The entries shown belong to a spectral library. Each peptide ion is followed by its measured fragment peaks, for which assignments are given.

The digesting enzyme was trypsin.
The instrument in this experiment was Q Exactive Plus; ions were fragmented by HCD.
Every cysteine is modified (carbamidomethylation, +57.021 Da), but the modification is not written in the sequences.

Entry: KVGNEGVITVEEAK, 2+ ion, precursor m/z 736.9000
102.055 76 imm(E)
110.071 89
129.102 999 y1-H2O+
130.086 155 y1-NH3+
136.076 15
141.103 26
143.118 14
147.113 235 y1+
157.134 16
173.128 44
175.119 43
183.149 87
185.128 32
200.139 49 y2-H2O+
200.176 28 a2+
201.086 13 EA internal
201.123 52 y2-NH3+
210.160 42 b2-H2O+
211.144 13 b2-NH3+
214.155 13
218.149 207 y2+
228.170 42 b2+
229.118 28 VE internal
244.129 14
248.160 15
259.092 32 EE internal
301.112 14 GNE internal
329.181 92 y3-H2O+
347.192 36 y3+
354.213 33
440.175 16
457.205 14
476.233 59 y4+
676.352 52 y6+
684.368 13 b7+
789.432 16 y7+
797.446 15 b8+
898.500 14 b9+
945.514 39 y9+
1245.617 46 y12+
P(correct): 0.99

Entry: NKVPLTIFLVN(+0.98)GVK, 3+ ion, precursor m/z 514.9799
110.071 97
115.087 20
120.081 999 imm(F)
120.090 20
129.102 455 y1-H2O+
130.065 73
130.086 178 y1-NH3+
132.080 18
136.075 80
143.118 20
147.113 293 y1+
159.078 19
159.091 231
169.133 23
170.060 16
175.119 94
183.149 95 PL-CO internal
185.164 39
187.144 93 LT-CO internal
196.144 15
200.139 37
201.124 15
211.144 19 PL internal
215.139 23 LT internal
217.081 19
226.118 39 b2-NH3+
233.165 147 IF-CO internal
243.145 73 b2+
246.181 56 y2+
261.160 101 IF internal
272.123 41 VN(+0.98)G internal
288.203 17
294.181 47
303.202 108 y3+
342.214 22 b3+
418.229 137 y4+
439.264 20 b4+
517.296 76 y5+
630.378 18 y6+
653.392 16 b6+
P(correct): 0.99